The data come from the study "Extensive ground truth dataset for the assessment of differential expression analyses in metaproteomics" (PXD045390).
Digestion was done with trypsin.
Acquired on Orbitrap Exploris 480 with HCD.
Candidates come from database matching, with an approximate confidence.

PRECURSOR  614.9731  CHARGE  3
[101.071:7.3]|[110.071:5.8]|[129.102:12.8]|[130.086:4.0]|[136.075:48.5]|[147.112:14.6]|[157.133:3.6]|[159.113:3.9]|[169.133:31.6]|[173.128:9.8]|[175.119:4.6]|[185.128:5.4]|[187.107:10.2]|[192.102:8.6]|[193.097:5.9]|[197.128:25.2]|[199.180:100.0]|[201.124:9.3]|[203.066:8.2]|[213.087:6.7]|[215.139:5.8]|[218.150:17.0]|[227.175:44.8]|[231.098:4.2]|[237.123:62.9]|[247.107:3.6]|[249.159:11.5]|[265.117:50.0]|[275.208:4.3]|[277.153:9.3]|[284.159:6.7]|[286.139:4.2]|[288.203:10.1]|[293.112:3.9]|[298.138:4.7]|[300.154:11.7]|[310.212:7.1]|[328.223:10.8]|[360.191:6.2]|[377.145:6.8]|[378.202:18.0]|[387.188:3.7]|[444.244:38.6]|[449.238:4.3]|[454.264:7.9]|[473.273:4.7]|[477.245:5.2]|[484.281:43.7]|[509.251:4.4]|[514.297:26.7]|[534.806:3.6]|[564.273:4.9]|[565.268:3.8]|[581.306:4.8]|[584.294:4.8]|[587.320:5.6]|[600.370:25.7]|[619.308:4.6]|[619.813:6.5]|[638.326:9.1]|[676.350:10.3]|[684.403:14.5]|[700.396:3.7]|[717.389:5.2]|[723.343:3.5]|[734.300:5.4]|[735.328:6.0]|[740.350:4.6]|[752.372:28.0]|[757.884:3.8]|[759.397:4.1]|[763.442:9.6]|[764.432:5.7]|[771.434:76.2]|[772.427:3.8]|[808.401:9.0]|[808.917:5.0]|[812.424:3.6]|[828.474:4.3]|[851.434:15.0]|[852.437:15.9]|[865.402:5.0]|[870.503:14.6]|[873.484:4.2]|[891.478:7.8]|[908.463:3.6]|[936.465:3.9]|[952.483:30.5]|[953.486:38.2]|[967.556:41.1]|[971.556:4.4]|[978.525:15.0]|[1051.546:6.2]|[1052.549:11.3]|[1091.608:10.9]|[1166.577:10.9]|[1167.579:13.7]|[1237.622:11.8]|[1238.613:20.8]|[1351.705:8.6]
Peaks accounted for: y1 147.112, y2 275.208, y5 600.370, y6 763.442, y8 978.525, y9 1091.608, b2 203.066, y1-H2O 129.102, y1-NH3 130.086, y7-H2O 873.484, y14-NH3 2+ 812.424, b7-H2O 734.300, imm Q 101.071, imm Y 136.075
Best candidate: SN(deam)GYETVLSQYPDLKK, 0.90
Mods: deamidation on N2
Formula: C82H127N19O29
Precursor error: -3.9 ppm
Backbone bonds with an ion: 7 of 15
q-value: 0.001
Observed mass: 1841.897 Da